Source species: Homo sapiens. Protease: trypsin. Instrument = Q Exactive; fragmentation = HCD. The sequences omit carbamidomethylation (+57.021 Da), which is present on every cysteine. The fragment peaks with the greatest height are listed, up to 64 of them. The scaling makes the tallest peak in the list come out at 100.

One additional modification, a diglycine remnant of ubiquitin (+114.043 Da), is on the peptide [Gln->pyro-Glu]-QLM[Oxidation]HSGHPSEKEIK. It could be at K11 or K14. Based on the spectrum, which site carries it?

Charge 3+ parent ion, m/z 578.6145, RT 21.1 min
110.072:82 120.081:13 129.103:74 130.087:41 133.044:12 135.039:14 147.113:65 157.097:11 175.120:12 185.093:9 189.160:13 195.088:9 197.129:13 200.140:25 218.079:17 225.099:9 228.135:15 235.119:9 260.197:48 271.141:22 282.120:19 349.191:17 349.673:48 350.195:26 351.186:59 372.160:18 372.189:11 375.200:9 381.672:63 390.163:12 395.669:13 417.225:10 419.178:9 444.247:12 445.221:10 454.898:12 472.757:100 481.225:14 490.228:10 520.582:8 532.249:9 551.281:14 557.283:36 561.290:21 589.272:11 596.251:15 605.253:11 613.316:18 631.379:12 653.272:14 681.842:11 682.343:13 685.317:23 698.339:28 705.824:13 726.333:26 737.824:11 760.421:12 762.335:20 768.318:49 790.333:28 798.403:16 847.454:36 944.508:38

There is a fit between y1 at 147.113, y2 at 260.197 and b12++ at 737.824 and K11, and none between y1 at 147.113, y2 at 260.197 and b12++ at 737.824 and K14. The peptide is [Gln->pyro-Glu]-QLM[Oxidation]HSGHPSEK[GG]EIK, with the modification on K11.

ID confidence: 0.99
Peak annotations: imm(H) (110.072); y1-H2O (129.103); y1-NH3 (130.087); y1 (147.113); internal PS-CO (157.097); internal PS (185.093); internal GH (195.088); a2 (197.129); internal HS (225.099); internal HP (235.119); y2 (260.197); internal HSG (282.120); b3 (372.160); internal EK[GG] (372.189); b7++ (395.669); internal HSGH (419.178); b4-CH4SO (445.221); y11+++ (454.898); y7++ (472.757); b5-CH4SO (532.249); prec-CH4SO+++ (557.283); b6-CH4SO (589.272); b5 (596.251); y10++ (613.316); y4 (631.379); b6 (653.272); y11++ (681.842); y11++ iso1 (682.343); internal PSEK[GG]E (685.317); b7-CH4SO (726.333); b12++ (737.824); y5 (760.421); a7 (762.335); b7 (790.333); internal PSEK[GG]EI (798.403); y6 (847.454); y7 (944.508)